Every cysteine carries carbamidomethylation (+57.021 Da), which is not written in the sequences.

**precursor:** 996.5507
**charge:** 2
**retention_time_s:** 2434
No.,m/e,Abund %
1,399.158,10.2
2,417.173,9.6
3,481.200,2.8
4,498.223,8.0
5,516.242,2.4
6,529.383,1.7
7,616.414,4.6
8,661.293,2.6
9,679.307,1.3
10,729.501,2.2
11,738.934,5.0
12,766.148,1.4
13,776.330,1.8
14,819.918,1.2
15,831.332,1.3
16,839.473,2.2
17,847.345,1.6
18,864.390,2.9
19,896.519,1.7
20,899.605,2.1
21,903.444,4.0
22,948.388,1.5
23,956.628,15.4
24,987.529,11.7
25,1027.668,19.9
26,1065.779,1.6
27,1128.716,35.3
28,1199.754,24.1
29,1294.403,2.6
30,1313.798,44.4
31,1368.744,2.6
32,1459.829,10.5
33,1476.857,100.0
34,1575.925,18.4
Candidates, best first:
1) SNNTVYNATAGGIISKILR - 99%
Calculated mass: 1991.0800 Da; Precursor mass error: +3.4 ppm; Neutral mass: 1991.087 Da
Ions assigned:
b4-H2O	399.158
b4	417.173
b5	516.242
y4	529.383
y5	616.414
b6-H2O	661.293
b6	679.307
y6	729.501
y14^2	738.934
b7-NH3	776.330
b8	864.390
y8	899.605
y9	956.628
y10	1027.668
y11	1128.716
y12	1199.754
y13	1313.798
y14-NH3	1459.829
y14	1476.857
y15	1575.925

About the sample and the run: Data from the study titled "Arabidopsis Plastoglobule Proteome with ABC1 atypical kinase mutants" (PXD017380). The sample was sourced from Arabidopsis thaliana. Proteolysis was carried out with trypsin. The experiment used Q Exactive as its mass spectrometer.